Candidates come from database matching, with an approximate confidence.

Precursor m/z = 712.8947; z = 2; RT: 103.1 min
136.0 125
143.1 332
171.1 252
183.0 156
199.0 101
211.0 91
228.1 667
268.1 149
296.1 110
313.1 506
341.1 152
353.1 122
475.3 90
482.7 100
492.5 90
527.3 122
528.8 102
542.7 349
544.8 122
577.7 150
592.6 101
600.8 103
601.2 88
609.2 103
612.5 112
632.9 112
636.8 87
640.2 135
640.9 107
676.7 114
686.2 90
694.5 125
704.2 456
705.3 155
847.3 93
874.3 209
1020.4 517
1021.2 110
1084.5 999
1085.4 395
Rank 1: VAGIPIGLPTDM[+15.9949]PK
Estimated probability: 0.90
PTMs: oxidation on M12
Elemental formula: C64H109N15O19S
Error: +0.3 ppm
Intensity explained: 49%
Cleavages seen: 4 of 13
Neutral mass: 1423.775 Da
Peak labels:
136.0 125 ?
143.1 332 a2
171.1 252 b2
183.0 156 ?
199.0 101 ?
211.0 91 ?
228.1 667 b3
268.1 149 ?
296.1 110 ?
313.1 506 a4
341.1 152 b4
353.1 122 ?
475.3 90 ?
482.7 100 ?
492.5 90 ?
527.3 122 ?
528.8 102 ?
542.7 349 y10^2
544.8 122 ?
577.7 150 ?
592.6 101 ?
600.8 103 ?
601.2 88 ?
609.2 103 ?
612.5 112 ?
632.9 112 ?
636.8 87 ?
640.2 135 ?
640.9 107 ?
676.7 114 ?
686.2 90 y6-H2O
694.5 125 ?
704.2 456 ?
705.3 155 ?
847.3 93 ?
874.3 209 y8
1020.4 517 ?
1021.2 110 ?
1084.5 999 y10
1085.4 395 y10 M+1

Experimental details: The analysed material came from Cupriavidus necator H16. Proteolysis was carried out with trypsin. Acquired on Orbitrap Fusion Lumos. Fragment tolerance: 0.5 m/z.